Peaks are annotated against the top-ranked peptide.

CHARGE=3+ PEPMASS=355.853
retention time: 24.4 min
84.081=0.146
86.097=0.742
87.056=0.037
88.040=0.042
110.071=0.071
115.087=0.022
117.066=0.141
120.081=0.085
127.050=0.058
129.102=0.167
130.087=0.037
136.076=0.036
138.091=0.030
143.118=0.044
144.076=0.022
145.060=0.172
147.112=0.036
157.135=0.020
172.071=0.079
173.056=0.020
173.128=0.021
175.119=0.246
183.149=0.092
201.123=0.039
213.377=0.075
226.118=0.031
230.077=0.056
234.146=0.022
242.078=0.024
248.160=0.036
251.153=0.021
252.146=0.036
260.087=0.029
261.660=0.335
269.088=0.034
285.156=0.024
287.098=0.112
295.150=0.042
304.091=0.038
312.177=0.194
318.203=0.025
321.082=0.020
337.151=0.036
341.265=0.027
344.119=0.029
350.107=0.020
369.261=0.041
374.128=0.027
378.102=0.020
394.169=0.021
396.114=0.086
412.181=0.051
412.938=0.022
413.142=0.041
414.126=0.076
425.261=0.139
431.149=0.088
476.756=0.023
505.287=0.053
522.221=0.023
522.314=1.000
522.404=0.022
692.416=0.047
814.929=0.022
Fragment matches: 175.119 y1; 312.177 y2; 425.261 y3; 522.314 y4; 261.660 y4^2; 318.203 y5^2; 692.416 y6; 145.060 b2; 260.087 b3; 374.128 b4; 431.149 b5; 295.150 y2-NH3; 505.287 y4-NH3; 127.050 b2-H2O; 242.078 b3-H2O; 413.142 b5-H2O; 414.126 b5-NH3; 117.066 a2; 144.076 internal NG-CO; 172.071 internal NG; 173.056 internal GD; 230.077 internal DN; 285.156 internal NGL; 287.098 internal GDN; 344.119 internal GDNG; 86.097 imm(L/I); 87.056 imm(N); 88.040 imm(D); 110.071 imm(H)
Call: SGDNGLPIHR
Conf.: very strong
Modifications: none
Elemental formula: C44H72N16O15
Calculated monoisotopic mass: 1064.5363 Da
Explained intensity: 73%
Bonds covered: 8 of 9
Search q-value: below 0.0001

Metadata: Taxon: Maribacter sp. MAR_2009_72. Sample conditions: strain: MAR_2009_72 (DSM 29384); material: cells; medium: HaHa_100V with 0.3 g/L casamino acids; treatment: galactose; dose: 2 g/L; time: harvest at OD600 0.25. The proteins underwent trypsin digestion. Fragmentation: HCD; instrument: Q Exactive HF.